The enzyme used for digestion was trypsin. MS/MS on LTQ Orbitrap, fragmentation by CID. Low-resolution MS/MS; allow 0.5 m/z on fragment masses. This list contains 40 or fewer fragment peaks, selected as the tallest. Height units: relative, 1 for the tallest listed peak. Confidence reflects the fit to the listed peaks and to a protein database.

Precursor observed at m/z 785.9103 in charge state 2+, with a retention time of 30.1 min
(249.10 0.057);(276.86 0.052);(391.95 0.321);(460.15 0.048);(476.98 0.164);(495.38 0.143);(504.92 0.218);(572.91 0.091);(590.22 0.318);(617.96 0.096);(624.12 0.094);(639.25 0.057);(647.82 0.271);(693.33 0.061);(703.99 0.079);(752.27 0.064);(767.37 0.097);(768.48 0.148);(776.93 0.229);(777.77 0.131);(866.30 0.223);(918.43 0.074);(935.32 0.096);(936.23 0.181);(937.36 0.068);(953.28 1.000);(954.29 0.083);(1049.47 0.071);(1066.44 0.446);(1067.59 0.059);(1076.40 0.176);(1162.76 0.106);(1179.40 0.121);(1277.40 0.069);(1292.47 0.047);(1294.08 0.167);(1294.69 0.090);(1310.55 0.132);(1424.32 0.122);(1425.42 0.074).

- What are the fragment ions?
  y4 495.38 | y5 624.12 | y6 752.27 | y7 866.30 | y8 953.28 | y9 1066.44 | y10 1179.40 | y11 1294.69 | y11 2+ 647.82 | b2 276.86 | b3 391.95 | b4 504.92 | b5 617.96 | b9 1076.40 | b11 1310.55 | b12 1424.32 | y8-H2O 935.32 | y8-NH3 936.23 | y9-NH3 1049.47 | y11-NH3 1277.40 | b11-H2O 1292.47 | a2 249.10 | y10 2+ or a5 590.22 | prec-H2O 2+ 776.93 | y8-NH3 M+1 937.36 | y8 M+1 954.29 | y9 M+1 1067.59 | b12 M+1 1425.42

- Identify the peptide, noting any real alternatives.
  YLDLISNKESFNK
Est. probability: 99%

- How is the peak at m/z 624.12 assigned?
  It is y5 at m/z 624.12: the last 5 residues (ESFNK), charge 1+.

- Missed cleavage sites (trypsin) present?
  1 left uncut: after K8.

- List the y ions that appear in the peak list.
  y4, y5, y6, y7, y8, y9, y10 and y11.

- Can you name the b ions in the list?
  b2, b3, b4, b5, b9, b11 and b12.